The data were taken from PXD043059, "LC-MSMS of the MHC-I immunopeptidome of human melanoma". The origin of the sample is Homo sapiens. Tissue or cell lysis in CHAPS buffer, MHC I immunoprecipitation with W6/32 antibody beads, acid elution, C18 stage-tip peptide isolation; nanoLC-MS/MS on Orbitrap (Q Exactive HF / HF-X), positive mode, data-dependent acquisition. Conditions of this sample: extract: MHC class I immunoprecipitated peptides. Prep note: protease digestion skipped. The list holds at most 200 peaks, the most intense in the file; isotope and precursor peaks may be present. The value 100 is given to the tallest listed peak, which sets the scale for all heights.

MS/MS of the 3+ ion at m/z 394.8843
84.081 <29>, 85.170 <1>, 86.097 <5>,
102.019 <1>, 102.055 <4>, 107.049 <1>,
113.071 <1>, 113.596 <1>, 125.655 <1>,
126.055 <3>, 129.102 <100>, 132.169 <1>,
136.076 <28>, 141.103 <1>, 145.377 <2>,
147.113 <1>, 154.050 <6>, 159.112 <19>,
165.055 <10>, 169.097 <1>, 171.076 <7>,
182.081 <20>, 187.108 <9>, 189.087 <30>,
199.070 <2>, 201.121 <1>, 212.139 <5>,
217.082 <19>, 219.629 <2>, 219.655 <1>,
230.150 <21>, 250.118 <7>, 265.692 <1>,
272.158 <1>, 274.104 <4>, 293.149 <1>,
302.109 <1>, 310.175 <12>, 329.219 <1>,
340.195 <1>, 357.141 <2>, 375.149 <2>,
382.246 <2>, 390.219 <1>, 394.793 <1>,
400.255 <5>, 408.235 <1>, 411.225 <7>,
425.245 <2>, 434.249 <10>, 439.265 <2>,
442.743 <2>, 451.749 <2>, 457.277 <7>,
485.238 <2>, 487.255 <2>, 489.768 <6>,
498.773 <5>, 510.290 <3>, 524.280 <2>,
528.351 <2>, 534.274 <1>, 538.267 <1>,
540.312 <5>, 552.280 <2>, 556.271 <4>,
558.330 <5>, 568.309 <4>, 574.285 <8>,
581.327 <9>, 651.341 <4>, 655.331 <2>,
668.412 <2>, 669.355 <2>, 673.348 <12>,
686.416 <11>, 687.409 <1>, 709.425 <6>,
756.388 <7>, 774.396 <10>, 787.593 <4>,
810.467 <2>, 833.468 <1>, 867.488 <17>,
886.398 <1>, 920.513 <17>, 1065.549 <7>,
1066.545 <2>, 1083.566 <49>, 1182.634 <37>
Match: VSEGTKAVTKY, probability 99%
Modifications: none
Elemental formula: C52H87N13O18
Error: +1.6 ppm
Cleavages seen: 10 of 10
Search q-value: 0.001
Neutral mass: 1181.631 Da
Annotated peaks: y1 182.081, y2 310.175, y3 411.225, y4 510.290, y5 581.327, y6 709.425, y7 810.467, y8 867.488, y8^2 434.249, y9^2 498.773, y10 1083.566, b2 187.108, b7 673.348, y2-NH3 293.149, y8-H2O^2 425.245, y9-H2O^2 489.768, y10-H2O 1065.549, b2-H2O 169.097, b7-H2O 655.331, a2 159.112, p 1182.634, internal AVT 272.158, internal SEG 274.104, internal VTK 329.219, internal SEGT 375.149, internal TKAV 400.255, K-NH3 immonium 84.081, E immonium 102.055, Y immonium 136.076, y10-H2O 13C 1066.545